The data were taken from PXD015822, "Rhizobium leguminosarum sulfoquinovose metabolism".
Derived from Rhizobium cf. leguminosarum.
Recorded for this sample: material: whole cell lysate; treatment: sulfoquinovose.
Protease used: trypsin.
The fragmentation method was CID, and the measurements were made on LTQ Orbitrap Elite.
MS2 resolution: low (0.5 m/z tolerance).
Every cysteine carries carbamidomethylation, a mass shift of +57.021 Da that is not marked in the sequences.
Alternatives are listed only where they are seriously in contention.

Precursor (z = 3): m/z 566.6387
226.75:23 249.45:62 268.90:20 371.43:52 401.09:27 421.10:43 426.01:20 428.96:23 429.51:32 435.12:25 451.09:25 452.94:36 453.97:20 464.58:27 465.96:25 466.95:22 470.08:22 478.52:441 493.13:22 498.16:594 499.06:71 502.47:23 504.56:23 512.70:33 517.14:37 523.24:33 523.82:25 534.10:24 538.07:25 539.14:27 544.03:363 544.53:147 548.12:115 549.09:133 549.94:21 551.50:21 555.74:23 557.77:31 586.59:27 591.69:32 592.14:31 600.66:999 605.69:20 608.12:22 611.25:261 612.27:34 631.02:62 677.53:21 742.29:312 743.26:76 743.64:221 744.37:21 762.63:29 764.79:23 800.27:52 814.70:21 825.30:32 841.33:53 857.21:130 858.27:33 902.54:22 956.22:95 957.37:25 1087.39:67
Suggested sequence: RFPDDPEVMLPILR (99%)
PTMs: none | Molecular formula: C77H124N20O21S | Calculated mass: 1696.8971 Da | Share of listed intensity explained: 65% | Cleavages seen: 4 of 13 | Order not shown by the fragments: R1-E7, P11-R14
What each peak is:
226.75 23 none
249.45 62 none
268.90 20 none
371.43 52 none
401.09 27 none
421.10 43 y7^2+
426.01 20 none
428.96 23 none
429.51 32 none
435.12 25 none
451.09 25 none
452.94 36 none
453.97 20 none
464.58 27 none
465.96 25 none
466.95 22 none
470.08 22 none
478.52 441 b8^2+
493.13 22 none
498.16 594 y4
499.06 71 none
502.47 23 none
504.56 23 none
512.70 33 none
517.14 37 none
523.24 33 none
523.82 25 none
534.10 24 none
538.07 25 none
539.14 27 none
544.03 363 b9^2+
544.53 147 none
548.12 115 none
549.09 133 none
549.94 21 none
551.50 21 none
555.74 23 none
557.77 31 none
586.59 27 none
591.69 32 none
592.14 31 none
600.66 999 b10^2+
605.69 20 none
608.12 22 none
611.25 261 y5
612.27 34 y5 M+1
631.02 62 none
677.53 21 none
742.29 312 y6
743.26 76 y6 M+1
743.64 221 none
744.37 21 none
762.63 29 none
764.79 23 none
800.27 52 none
814.70 21 none
825.30 32 none
841.33 53 y7
857.21 130 b7
858.27 33 b7 M+1
902.54 22 none
956.22 95 b8
957.37 25 b8 M+1
1087.39 67 b9